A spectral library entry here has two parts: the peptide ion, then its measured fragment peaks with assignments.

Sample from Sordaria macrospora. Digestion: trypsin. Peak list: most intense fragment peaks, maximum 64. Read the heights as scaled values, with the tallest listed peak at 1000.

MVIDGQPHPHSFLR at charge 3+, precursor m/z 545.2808
• mz[120.080]=46 "F immonium"
• mz[126.467]=12
• mz[126.494]=11
• mz[129.102]=40
• mz[158.100]=326
• mz[166.061]=66
• mz[169.061]=11
• mz[175.119]=81 "y(1)"
• mz[185.164]=42 "internal VI-CO"
• mz[186.088]=20 "internal GQ"
• mz[190.082]=26
• mz[197.459]=34
• mz[201.122]=20 "internal ID-CO"
• mz[203.121]=958 "a(2)"
• mz[207.124]=114 "internal PH-CO"
• mz[213.160]=12 "internal VI"
• mz[229.118]=83 "internal ID"
• mz[231.116]=279 "b(2)"
• mz[235.119]=284 "internal PH"
• mz[283.102]=13
• mz[285.155]=16
• mz[286.139]=15 "internal IDG"
• mz[288.202]=11 "y(2)"
• mz[301.114]=45 "internal DGQ"
• mz[301.798]=37
• mz[301.840]=11
• mz[303.166]=60
• mz[414.198]=38 "internal IDGQ"
• mz[420.201]=17 "internal GQPH"
• mz[435.270]=19 "y(3)"
• mz[447.243]=10 "y(7)(2+)"
• mz[495.768]=75 "y(8)(2+)"
• mz[507.233]=13
• mz[522.304]=79 "y(4)"
• mz[535.221]=23
• mz[588.304]=86 "y(10)(2+)"
• mz[620.317]=22
• mz[645.816]=76 "y(11)(2+)"
• mz[648.312]=70
• mz[659.363]=59 "y(5)"
• mz[702.358]=80 "y(12)(2+)"
• mz[738.403]=20 "y(6)-H2O"
• mz[739.384]=16 "y(6)-NH3"
• mz[756.414]=1000 "y(6)"
• mz[893.471]=123 "y(7)"
• mz[973.495]=15 "y(8)-NH3"
• mz[990.528]=615 "y(8)"
• mz[1175.596]=14 "y(10)"
• mz[1290.627]=19 "y(11)"
• mz[1612.147]=16
ID confidence: 99%

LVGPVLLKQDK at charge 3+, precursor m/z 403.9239
• mz[84.080]=74 "K-NH3 immonium"
• mz[86.097]=1000 "L/I immonium"
• mz[120.081]=11
• mz[127.087]=238 "internal GP-CO"
• mz[129.102]=142 "y(1)-H2O"
• mz[130.086]=57 "y(1)-NH3"
• mz[147.113]=92 "y(1)"
• mz[155.081]=438 "internal GP"
• mz[169.133]=177 "internal PV-CO"
• mz[185.164]=814 "a(2)"
• mz[196.666]=28
• mz[197.128]=87 "internal PV"
• mz[213.159]=154 "b(2)"
• mz[226.155]=164
• mz[236.140]=32
• mz[242.186]=40 "a(3)"
• mz[254.150]=301 "internal VGP"
• mz[262.139]=62 "y(2)"
• mz[301.838]=14
• mz[310.214]=34 "internal PVL"
• mz[322.213]=54
• mz[325.224]=27
• mz[339.238]=106 "a(4)"
• mz[353.220]=15 "internal VGPV"
• mz[355.164]=13
• mz[367.234]=90 "b(4)"
• mz[370.245]=25 "internal LKQ"
• mz[372.185]=116 "y(3)-H2O"
• mz[372.735]=37 "y(6)(2+)"
• mz[373.171]=66 "y(3)-NH3"
• mz[390.198]=153 "y(3)"
• mz[422.268]=13 "y(7)(2+)"
• mz[438.309]=15 "a(5)"
• mz[452.323]=40
• mz[466.307]=12 "b(5)"
• mz[480.318]=57
• mz[483.331]=40 "internal LLKQ"
• mz[485.275]=34 "internal LKQD"
• mz[490.302]=10 "y(9)-H2O(2+)"
• mz[490.790]=13 "y(9)-NH3(2+)"
• mz[500.285]=40 "y(4)-H2O"
• mz[518.292]=239 "y(4)"
• mz[547.325]=11
• mz[548.839]=84 "y(10)(2+)"
• mz[598.356]=57
• mz[613.371]=37 "y(5)-H2O"
• mz[631.376]=515 "y(5)"
• mz[726.453]=41 "y(6)-H2O"
• mz[727.438]=21 "y(6)-NH3"
• mz[736.471]=15
• mz[744.459]=744 "y(6)"
• mz[843.534]=288 "y(7)"
• mz[851.499]=49
• mz[869.508]=17
• mz[940.591]=372
• mz[997.604]=861 "y(9)"
ID confidence: 99%

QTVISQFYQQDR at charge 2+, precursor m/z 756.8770
• mz[110.072]=27
• mz[140.071]=39
• mz[173.128]=27
• mz[175.119]=150 "y(1)"
• mz[184.108]=58
• mz[185.092]=66
• mz[185.165]=29
• mz[194.092]=50
• mz[195.077]=18
• mz[202.119]=43 "a(2)"
• mz[212.103]=185 "b(2)-H2O"
• mz[213.087]=28 "b(2)-NH3"
• mz[216.098]=43 "internal SQ"
• mz[230.113]=177 "b(2)"
• mz[266.150]=35
• mz[290.145]=34 "y(2)"
• mz[293.161]=74
• mz[294.145]=74
• mz[301.187]=20 "a(3)"
• mz[311.171]=217 "b(3)-H2O"
• mz[312.153]=33 "b(3)-NH3"
• mz[329.182]=132 "b(3)"
• mz[363.167]=19 "internal SQF"
• mz[396.261]=28
• mz[397.244]=62
• mz[401.239]=58 "internal TVIS"
• mz[418.205]=66 "y(3)"
• mz[424.255]=59 "b(4)-H2O"
• mz[425.240]=53 "b(4)-NH3"
• mz[442.267]=22 "b(4)"
• mz[511.293]=21 "b(5)-H2O"
• mz[512.274]=32 "b(5)-NH3"
• mz[529.233]=19 "y(4)-NH3"
• mz[546.263]=103 "y(4)"
• mz[548.245]=39
• mz[619.280]=43
• mz[639.343]=20 "b(6)-H2O"
• mz[671.831]=28
• mz[677.362]=38
• mz[709.327]=226 "y(5)"
• mz[732.365]=27
• mz[738.865]=48
• mz[739.357]=25
• mz[747.869]=235 "p-H2O(2+)"
• mz[787.399]=23 "b(7)-NH3"
• mz[856.396]=346 "y(6)"
• mz[863.446]=19
• mz[890.441]=23
• mz[964.483]=18
• mz[966.448]=18 "y(7)-H2O"
• mz[967.431]=56 "y(7)-NH3"
• mz[984.456]=239 "y(7)"
• mz[987.516]=24
• mz[1035.517]=20
• mz[1036.473]=25
• mz[1053.475]=29 "y(8)-H2O"
• mz[1054.460]=57 "y(8)-NH3"
• mz[1071.485]=1000 "y(8)"
• mz[1116.548]=26
• mz[1167.547]=24 "y(9)-NH3"
• mz[1184.572]=446 "y(9)"
• mz[1283.635]=261 "y(10)"
• mz[1284.614]=21
• mz[1384.681]=36 "y(11)"
ID confidence: 99%

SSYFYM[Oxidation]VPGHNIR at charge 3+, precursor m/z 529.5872
• mz[110.069]=14
• mz[120.082]=87 "F immonium"
• mz[129.066]=49
• mz[129.103]=13
• mz[136.076]=530 "Y immonium"
• mz[147.077]=115 "a(2)"
• mz[175.072]=67 "b(2)"
• mz[175.119]=47 "y(1)"
• mz[209.104]=22
• mz[219.116]=69 "internal M[Oxidation]V-CO"
• mz[223.108]=56 "internal SY-CO"
• mz[230.081]=94
• mz[237.091]=20
• mz[247.109]=43 "internal M[Oxidation]V"
• mz[251.103]=14 "internal SY"
• mz[283.145]=173 "internal YF-CO"
• mz[288.203]=12 "y(2)"
• mz[294.080]=14
• mz[311.106]=111 "internal YM[Oxidation]"
• mz[311.140]=66 "internal YF"
• mz[320.124]=68 "b(3)-H2O"
• mz[322.190]=13
• mz[338.136]=14 "b(3)"
• mz[394.178]=30
• mz[396.727]=13 "y(7)(2+)"
• mz[402.247]=20 "y(3)"
• mz[406.183]=13 "internal PGHN"
• mz[410.175]=46 "internal YM[Oxidation]V"
• mz[435.274]=14
• mz[458.175]=100 "internal FYM[Oxidation]"
• mz[474.205]=35 "internal YFY"
• mz[476.284]=56
• mz[506.311]=21
• mz[539.309]=18 "y(4)"
• mz[551.780]=31 "y(9)(2+)"
• mz[557.245]=16 "internal FYM[Oxidation]V"
• mz[589.363]=25
• mz[596.329]=54 "y(5)"
• mz[621.238]=17 "internal YFYM[Oxidation]"
• mz[676.372]=44
• mz[677.411]=48
• mz[693.380]=1000 "y(6)"
• mz[763.437]=17
• mz[764.440]=34
• mz[792.449]=187 "y(7)"
• mz[875.486]=62 "y(8)-CH4SO"
• mz[939.484]=73 "y(8)"
• mz[1037.536]=34
• mz[1102.549]=28 "y(9)"
• mz[1249.610]=12 "y(10)"
ID confidence: 99%